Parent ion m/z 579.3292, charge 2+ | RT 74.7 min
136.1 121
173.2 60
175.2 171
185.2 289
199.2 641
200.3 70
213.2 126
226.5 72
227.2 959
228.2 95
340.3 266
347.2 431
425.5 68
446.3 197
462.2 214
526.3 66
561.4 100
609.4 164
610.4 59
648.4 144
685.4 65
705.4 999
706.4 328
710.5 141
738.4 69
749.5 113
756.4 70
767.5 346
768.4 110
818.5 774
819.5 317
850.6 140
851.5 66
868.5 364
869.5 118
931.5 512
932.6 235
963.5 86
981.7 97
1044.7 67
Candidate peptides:
- ILIIGSVN[Deamidated]GDR - 99%
Mods: deamidation on N8
Theoretical neutral mass: 1156.6452 Da
Mass error: -1.2 ppm
Explained peaks:
mz,ion
175.2,y1+ +R
347.2,y3+ +GD
462.2,y4+ +N[Deamidated]
561.4,y5+ +V
648.4,y6+ +S
705.4,y7+ +G
818.5,y8+ +I
931.5,y9+ +I
1044.7,y10+ +L
227.2,b2+ +IL
340.3,b3+ +I
868.5,b9+
850.6,b9-H2O+
199.2,a2+
425.5,a4+
706.4,y7+ isotope
819.5,y8+ isotope
869.5,b9+ isotope
932.6,y9+ isotope

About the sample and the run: Protease used: trypsin. The spectra come from Orbitrap Fusion, and fragmentation was by HCD. Fragments were measured at unit resolution, so match them within 0.5 m/z.